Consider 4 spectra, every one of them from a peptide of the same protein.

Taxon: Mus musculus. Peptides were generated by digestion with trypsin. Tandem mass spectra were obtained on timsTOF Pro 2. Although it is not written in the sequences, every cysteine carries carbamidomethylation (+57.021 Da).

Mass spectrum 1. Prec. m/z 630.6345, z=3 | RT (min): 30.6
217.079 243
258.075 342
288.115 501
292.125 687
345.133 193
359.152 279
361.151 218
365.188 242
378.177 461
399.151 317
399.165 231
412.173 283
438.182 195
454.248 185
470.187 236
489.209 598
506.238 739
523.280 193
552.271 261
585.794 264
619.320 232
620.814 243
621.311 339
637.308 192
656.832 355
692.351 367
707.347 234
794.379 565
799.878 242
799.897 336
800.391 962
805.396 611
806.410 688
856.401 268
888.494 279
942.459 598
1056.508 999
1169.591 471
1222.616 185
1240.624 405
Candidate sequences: {"YQSEAAALNHWLQCAK": "99%"}
Peak labels: int. SE = 217.079, b2 = 292.125, b3-H2O = 361.151, y3 = 378.177, y4-NH3 = 489.209, y4 = 506.238, y5 = 619.320, y10^2 = 620.814, y10^2 iso1 = 621.311, y14^2 = 799.897, y6 = 805.396, y7 = 942.459, y8 = 1056.508, y9 = 1169.591, y10 = 1240.624

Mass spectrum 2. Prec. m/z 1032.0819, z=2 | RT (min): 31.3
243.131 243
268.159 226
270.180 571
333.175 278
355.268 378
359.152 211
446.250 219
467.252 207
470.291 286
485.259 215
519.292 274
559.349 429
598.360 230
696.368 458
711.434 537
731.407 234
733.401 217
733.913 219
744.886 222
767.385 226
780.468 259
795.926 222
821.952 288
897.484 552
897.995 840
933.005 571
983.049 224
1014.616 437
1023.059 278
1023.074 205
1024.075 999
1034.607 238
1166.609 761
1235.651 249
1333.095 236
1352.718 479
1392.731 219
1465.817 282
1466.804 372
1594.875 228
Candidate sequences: {"VVALSQLSVHNENLLLEGK": "99%"}
Peak labels: int. LE = 243.131, b3 = 270.180, y3 = 333.175, b5 = 470.291, y5 = 559.349, b6 = 598.360, b13^2 = 696.368, b7 = 711.434, y13^2 = 733.401, b8-H2O = 780.468, y16^2 = 897.484, y17^2 = 933.005, precursor-H2O^2 = 1023.074, b10 = 1034.607, y10 = 1166.609, y12 = 1352.718, y13 = 1465.817

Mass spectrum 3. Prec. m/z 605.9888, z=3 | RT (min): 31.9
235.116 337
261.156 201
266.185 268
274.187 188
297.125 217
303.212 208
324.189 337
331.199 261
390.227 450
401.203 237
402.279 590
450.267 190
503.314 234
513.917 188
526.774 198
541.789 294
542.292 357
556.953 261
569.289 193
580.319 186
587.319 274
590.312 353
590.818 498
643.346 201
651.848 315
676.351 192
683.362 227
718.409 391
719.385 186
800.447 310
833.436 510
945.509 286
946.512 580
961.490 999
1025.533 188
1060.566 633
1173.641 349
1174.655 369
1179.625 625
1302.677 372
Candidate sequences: {"SEALLELVQDQSLKDK": "99%"}
Peak labels: y3 = 390.227, b4 = 401.203, y4 = 503.314, y10^2 = 587.319, y11-NH3^2 = 643.346, y11^2 = 651.848, y6 = 718.409, y14^2 = 800.447, y7 = 833.436, y8 = 961.490, y9 = 1060.566, y10 = 1173.641, y11 = 1302.677

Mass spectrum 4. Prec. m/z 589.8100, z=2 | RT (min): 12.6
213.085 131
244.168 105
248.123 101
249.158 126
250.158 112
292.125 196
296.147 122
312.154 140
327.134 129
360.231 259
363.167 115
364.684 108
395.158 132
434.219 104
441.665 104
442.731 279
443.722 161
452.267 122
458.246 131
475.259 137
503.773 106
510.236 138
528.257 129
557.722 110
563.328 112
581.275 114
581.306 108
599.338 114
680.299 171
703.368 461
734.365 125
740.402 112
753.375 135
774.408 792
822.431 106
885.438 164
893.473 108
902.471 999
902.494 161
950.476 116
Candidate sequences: {"LYQALDDGKR": "99%"}
Peak labels: a2 = 249.158, int. YQ = 292.125, y3 = 360.231, y8-H2O^2 = 442.731, b4-H2O = 458.246, y4 = 475.259, precursor-NH3^2 = 581.306, y6 = 703.368, y7 = 774.408, y8-NH3 = 885.438, y8 = 902.471

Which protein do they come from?
Nesprin-1 (Syne1, Q6ZWR6).